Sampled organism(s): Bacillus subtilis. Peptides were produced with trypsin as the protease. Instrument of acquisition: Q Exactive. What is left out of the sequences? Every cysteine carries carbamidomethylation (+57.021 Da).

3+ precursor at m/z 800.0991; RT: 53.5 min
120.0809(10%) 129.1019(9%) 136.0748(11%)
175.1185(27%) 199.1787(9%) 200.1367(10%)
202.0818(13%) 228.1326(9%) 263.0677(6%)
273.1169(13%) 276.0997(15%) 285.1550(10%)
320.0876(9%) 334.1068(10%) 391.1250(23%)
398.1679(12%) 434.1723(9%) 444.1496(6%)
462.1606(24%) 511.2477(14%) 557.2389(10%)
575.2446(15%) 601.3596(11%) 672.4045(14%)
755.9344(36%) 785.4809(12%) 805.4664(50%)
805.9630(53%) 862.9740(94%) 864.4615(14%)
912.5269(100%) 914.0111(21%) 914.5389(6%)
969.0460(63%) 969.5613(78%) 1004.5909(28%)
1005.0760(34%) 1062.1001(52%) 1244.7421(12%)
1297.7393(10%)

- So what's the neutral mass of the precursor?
  Neutral mass: 2397.275 Da; formula: (m/z − 1.00728) × 3.

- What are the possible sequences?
  1. AGM[+15.9949]DALVDVGRPSSIQLAVLVDR [very high]

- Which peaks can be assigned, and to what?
  175.1185: y1
263.0677: int. M[+15.9949]D
273.1169: y2-NH3
276.0997: b3
320.0876: int. GM[+15.9949]D
334.1068: int. M[+15.9949]DA
391.1250: b4
444.1496: b5-H2O
462.1606: b5
511.2477: b6-CH4SO
557.2389: b6-H2O
575.2446: b6
601.3596: y5
672.4045: y6
755.9344: y14(2+)
785.4809: y7
805.4664: y15(2+)
805.9630: y15(2+) 13C
862.9740: y16(2+)
912.5269: y17(2+)
969.0460: y18(2+)
1004.5909: y19(2+)
1062.1001: y20(2+)
1297.7393: y12